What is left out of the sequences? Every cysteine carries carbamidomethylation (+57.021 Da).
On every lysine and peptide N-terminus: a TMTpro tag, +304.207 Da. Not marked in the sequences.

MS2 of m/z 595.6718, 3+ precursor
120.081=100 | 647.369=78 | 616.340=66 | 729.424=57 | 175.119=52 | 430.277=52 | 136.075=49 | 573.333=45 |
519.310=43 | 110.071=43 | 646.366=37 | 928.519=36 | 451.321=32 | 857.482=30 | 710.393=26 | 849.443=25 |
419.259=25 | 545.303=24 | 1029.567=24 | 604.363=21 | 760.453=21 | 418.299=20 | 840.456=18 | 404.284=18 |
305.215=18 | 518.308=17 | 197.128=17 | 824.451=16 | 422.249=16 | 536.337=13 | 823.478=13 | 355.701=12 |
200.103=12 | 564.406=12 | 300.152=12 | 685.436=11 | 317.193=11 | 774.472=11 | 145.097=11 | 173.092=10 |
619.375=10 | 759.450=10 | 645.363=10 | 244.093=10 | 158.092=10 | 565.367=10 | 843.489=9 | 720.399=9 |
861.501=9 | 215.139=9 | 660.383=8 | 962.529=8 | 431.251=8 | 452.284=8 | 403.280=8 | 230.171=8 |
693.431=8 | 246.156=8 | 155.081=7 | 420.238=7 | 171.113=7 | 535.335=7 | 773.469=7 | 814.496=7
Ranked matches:
1. NPGFEIIHGLLDR [firm]
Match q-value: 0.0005 | Source protein: Phenylalanine--tRNA ligase beta subunit (FARSB, Q9NSD9) | Protein's organism: Homo sapiens | Measured neutral mass: 1783.994 Da | Residues the ladder does not order: P2-G3, H8-D12
Fragment annotation: 110.071 H immonium | 120.081 F immonium | 158.092 y1-NH3 | 175.119 y1 | 305.215 tag ion | 355.701 y6 2+ | 419.259 b1 | 573.333 b3 | 710.393 y6 | 720.399 b4 | 823.478 y7 | 849.443 b5 | 962.529 b6

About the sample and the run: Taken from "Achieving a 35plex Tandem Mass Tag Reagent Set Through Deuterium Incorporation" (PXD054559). The biological source of the sample is Homo sapiens. Sample conditions: material: cells. Peptides were produced with trypsin as the protease. Dissociation method: HCD.